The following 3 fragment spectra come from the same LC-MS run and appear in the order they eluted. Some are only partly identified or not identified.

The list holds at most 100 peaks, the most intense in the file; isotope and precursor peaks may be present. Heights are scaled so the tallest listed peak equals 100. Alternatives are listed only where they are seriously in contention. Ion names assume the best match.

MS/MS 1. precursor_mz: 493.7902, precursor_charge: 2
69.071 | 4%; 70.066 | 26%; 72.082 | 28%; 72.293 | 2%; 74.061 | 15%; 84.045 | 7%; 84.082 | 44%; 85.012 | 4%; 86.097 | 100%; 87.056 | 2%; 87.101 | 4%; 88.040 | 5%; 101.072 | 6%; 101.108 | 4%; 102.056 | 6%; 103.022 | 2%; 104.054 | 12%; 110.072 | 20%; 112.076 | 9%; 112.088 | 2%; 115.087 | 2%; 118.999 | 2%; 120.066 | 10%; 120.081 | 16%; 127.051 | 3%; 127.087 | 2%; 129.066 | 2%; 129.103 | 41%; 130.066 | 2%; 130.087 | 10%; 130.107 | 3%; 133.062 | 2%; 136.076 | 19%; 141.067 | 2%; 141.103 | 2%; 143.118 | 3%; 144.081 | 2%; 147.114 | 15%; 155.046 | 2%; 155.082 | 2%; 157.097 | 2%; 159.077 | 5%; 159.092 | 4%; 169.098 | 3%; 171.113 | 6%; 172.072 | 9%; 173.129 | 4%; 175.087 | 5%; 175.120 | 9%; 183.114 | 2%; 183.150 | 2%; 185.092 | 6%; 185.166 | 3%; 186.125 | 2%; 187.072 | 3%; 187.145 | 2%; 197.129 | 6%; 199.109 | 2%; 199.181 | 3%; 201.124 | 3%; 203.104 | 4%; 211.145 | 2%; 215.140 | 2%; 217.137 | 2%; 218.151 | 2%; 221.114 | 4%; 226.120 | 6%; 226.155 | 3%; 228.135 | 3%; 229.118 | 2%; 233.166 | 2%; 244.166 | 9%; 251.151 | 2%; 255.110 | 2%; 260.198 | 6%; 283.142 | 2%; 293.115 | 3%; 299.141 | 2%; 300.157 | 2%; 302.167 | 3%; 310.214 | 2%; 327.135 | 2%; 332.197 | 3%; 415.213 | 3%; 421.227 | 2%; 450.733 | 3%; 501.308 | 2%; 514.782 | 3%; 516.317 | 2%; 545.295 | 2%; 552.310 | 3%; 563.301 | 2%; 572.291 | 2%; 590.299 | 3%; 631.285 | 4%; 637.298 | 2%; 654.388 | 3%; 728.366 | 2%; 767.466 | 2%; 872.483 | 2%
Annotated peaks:
147.114 y1 +K
218.151 y2 +A
332.197 y3 +N
516.317 y5 +AI
872.483 y9
171.113 b2 +IG
654.388 b7
129.103 y1-H2O
130.087 y1-NH3
201.124 y2-NH3
143.118 a2
300.157 internal-ADI
84.082 imm. K-NH3
86.097 imm. L/I
87.056 imm. N
88.040 imm. D
101.108 imm. K
87.101 imm. L/I M+1
130.107 y1-H2O M+1
Candidate peptides:
* IGADIAINAK picked at isotope +1 [65%]

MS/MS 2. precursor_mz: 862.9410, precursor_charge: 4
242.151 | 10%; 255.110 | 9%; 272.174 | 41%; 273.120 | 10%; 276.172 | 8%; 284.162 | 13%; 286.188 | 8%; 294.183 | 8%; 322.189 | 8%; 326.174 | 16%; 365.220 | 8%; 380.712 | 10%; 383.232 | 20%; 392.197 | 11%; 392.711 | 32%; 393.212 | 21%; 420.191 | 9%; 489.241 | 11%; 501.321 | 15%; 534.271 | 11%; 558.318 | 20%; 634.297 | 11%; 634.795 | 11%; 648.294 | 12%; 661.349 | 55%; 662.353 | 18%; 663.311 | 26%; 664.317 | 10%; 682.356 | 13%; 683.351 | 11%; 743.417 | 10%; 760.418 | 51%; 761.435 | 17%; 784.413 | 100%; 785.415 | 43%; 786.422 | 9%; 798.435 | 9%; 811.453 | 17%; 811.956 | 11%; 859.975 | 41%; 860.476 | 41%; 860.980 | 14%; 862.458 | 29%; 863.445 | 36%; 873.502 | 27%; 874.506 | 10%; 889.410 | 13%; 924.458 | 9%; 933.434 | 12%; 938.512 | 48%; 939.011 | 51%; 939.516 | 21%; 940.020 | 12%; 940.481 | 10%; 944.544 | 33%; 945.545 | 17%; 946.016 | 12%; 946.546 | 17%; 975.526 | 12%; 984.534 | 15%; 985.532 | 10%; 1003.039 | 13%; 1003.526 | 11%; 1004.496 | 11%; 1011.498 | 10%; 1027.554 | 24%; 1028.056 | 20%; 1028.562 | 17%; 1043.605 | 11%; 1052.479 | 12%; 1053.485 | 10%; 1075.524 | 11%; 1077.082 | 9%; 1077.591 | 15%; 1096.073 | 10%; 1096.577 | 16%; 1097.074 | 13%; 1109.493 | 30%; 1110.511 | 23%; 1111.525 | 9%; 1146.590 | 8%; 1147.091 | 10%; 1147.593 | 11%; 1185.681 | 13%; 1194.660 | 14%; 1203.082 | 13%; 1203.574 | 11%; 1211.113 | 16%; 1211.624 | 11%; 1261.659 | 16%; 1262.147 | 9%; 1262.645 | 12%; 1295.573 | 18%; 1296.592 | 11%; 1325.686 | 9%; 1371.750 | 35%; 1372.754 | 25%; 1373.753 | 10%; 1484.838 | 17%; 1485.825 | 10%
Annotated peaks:
272.174 y2 +PR
501.321 y4 +TK
661.349 y5 +C(+57.02)
760.418 y6 +V
380.712 y6++
873.502 y7 +L
944.544 y8 +A
1043.605 y9 +V
1185.681 y11 +AA
1371.750 y13 +GE
1484.838 y14 +L
811.453 y15++ +H
859.975 y16++ +P
946.016 y18++ +AT
1027.554 y19++ +Y
1077.082 y20++ +V
273.120 b3 +GTN
420.191 b4 +F
663.311 b6 +KD
889.410 b8 +PE
1052.479 b9 +Y
1109.493 b10 +G
1295.573 b11 +W
648.294 b11++
1203.082 b22++
255.110 b3-H2O
392.197 a4
242.151 internal-AAV
276.172 internal-FK
534.271 internal-PHLGE
662.353 y5 M+1
664.317 b6 M+1
811.956 y15++ M+1
860.476 y16++ M+1
860.980 y16++ M+2
874.506 y7 M+1
945.545 y8 M+1
946.546 y8 M+2
1028.056 y19++ M+1
1028.562 y19++ M+2
1053.485 b9 M+1
1077.591 y20++ M+1
1203.574 b22++ M+1
1372.754 y13 M+1
1373.753 y13 M+2
Candidate peptides:
* GTNFKDPEYGWVYATPHLGEAAVALVC(+57.02)TKPR picked at isotope +1 [99%]
Order taken from the database: G1-N3, K5-D6, P7-E8, A14-T15, G19-E20, T28-K29, P30-R31

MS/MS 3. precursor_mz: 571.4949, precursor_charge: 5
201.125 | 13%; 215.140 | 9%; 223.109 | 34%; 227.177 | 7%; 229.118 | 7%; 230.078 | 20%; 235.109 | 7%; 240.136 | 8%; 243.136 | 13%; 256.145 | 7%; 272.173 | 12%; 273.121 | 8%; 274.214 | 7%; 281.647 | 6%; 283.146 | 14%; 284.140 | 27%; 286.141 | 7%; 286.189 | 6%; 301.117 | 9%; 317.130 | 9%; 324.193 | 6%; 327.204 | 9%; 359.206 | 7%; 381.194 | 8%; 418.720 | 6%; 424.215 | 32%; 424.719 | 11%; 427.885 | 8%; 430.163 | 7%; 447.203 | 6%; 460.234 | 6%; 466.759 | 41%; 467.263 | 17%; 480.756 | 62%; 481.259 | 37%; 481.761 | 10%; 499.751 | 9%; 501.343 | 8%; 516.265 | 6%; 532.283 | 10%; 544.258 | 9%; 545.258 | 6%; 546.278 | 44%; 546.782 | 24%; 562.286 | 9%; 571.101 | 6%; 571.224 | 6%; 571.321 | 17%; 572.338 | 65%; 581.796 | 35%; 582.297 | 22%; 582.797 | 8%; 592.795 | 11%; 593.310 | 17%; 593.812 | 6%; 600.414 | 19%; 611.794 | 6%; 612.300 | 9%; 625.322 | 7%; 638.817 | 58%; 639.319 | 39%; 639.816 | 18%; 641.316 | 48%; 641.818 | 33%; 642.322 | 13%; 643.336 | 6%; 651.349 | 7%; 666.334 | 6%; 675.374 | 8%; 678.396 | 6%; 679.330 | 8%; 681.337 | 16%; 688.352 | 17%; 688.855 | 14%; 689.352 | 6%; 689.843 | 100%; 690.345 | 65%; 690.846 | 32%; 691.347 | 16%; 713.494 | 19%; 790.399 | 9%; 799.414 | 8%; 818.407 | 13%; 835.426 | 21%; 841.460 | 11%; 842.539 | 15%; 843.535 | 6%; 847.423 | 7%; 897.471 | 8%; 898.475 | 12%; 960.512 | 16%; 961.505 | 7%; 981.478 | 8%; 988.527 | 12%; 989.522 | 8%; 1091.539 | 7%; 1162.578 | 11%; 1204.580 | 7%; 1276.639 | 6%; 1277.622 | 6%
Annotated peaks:
835.426 y6
499.751 y7++ +Y
592.795 y8++ +W
641.316 y9++ +P
427.885 y9+++
689.843 y10++ +P
460.234 y10+++
562.286 b5
281.647 b5++
675.374 b6 +I
790.399 b7 +D
847.423 b8 +G
424.215 b8++
283.146 b8+++
960.512 b9 +L
480.756 b9++
1091.539 b10 +M
546.278 b10++
1162.578 b11 +A
581.796 b11++
1276.639 b12 +N
638.817 b12++
688.352 b13++ +V
818.407 y6-NH3
981.478 y7-NH3
681.337 y10-NH3++
201.125 internal-ID-CO
229.118 internal-ID
256.145 internal-PW-CO
284.140 internal-PW
286.141 internal-IDG
317.130 internal-MAN
381.194 internal-PPW
447.203 internal-PWY
544.258 internal-PPWY
424.719 b8++ M+1
481.259 b9++ M+1
481.761 b9++ M+2
545.258 internal-PPWY M+1
546.782 b10++ M+1
582.297 b11++ M+1
582.797 b11++ M+2
639.319 b12++ M+1
639.816 b12++ M+2
641.818 y9++ M+1
642.322 y9++ M+2
688.855 b13++ M+1
689.352 b13++ M+2
690.345 y10++ M+1
690.846 y10++ M+2
691.347 y10++ M+3
Candidate peptides:
* GRPNHIDGLMANVVPPWYPEMFRR picked at isotope +1 [99%]
Order taken from the database: G1-H5, P19-R24

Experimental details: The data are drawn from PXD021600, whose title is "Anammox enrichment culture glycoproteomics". Species listed for the study: Candidatus Kuenenia stuttgartensis and Candidatus Brocadia sapporoensis. Bead-beating lysis, TCA precipitation, reduction/alkylation, trypsin digestion, HLB desalting, optional ZIC glycopeptide enrichment or in-gel digestion; nanoLC C18 on Q Exactive Plus, DDA top10 (MS2 17K or 140K resolution). Sample conditions: material: enrichment culture biomass. The proteins had been digested by trypsin. Fragmented by HCD.